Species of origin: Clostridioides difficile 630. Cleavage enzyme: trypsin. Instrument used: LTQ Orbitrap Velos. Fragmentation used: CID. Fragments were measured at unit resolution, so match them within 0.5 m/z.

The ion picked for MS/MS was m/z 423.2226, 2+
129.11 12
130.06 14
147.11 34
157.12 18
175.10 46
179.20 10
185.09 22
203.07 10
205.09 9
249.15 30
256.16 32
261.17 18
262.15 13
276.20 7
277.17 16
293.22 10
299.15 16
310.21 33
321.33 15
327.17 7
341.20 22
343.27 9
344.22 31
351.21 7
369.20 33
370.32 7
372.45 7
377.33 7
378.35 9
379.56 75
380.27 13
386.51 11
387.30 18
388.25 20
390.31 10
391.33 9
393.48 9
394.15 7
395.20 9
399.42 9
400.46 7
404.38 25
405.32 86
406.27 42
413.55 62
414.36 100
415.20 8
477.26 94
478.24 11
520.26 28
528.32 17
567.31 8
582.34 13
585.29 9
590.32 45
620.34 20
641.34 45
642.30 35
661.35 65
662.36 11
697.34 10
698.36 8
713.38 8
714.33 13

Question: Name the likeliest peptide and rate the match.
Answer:
1) SPAISENK, probability 0.99

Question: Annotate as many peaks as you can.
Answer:
y1 +K 147.11
y2 +N 261.17
y3 +E 390.31
y4 +S 477.26
y5 +I 590.32
y6 +A 661.35
b2 +SP 185.09
b3 +A 256.16
b4 +I 369.20
b6 +SE 585.29
y1-H2O 129.11
y1-NH3 130.06
b4-H2O 351.21
b6-H2O 567.31
a2 157.12
precursor-H2O²⁺ 414.36
b4+i 370.32
y4+i 478.24
y6+i 662.36

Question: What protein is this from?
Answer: Cysteine synthase (cysK, Q186F0), residues 206 to 213.